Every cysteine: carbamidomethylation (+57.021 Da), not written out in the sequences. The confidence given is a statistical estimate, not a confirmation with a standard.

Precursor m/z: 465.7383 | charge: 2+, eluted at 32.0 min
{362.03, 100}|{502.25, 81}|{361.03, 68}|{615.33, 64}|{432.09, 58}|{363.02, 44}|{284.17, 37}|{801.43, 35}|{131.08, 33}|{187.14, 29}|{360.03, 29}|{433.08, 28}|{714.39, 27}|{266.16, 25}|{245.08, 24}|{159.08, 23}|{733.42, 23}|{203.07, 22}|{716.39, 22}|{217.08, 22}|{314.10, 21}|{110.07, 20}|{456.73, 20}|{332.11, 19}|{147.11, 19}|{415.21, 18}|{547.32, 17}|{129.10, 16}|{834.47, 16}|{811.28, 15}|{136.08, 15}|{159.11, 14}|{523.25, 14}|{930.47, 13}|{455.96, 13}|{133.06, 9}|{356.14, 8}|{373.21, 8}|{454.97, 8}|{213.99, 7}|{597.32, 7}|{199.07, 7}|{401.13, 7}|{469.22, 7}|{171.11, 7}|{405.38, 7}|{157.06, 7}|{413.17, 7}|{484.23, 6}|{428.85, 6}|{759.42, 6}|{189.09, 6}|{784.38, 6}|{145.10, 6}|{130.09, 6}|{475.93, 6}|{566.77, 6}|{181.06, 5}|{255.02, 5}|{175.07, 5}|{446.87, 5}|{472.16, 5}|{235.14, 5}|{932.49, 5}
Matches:
* ESVLSMHK, 99%
Elemental formula: C39H67N11O13S
Monoisotopic mass: 929.4641 Da
Precursor mass error: -2.2 ppm
Matched intensity: 36%
Protein's organism: Homo sapiens
Neutral mass: 929.462 Da
Order not shown by the fragments: none
Matched peaks: Imm-H at 110.07, y1-H2O at 129.10, y1-NH3 at 130.09, y1 at 147.11, a2 at 189.09, b2-H2O at 199.07, b2 at 217.08, y2-H2O at 266.16, y2 at 284.17, int(SMH) at 356.14, y3 at 415.21, precursor-H2O²⁺ at 456.73, int(LSMH) at 469.22, y4-H2O at 484.23, y4 at 502.25, y5-H2O at 597.32, y5 at 615.33, y6 at 714.39, y7 at 801.43, precursor at 930.47

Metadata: Sample source (organism): Homo sapiens. Tandem mass spectra were obtained by HCD.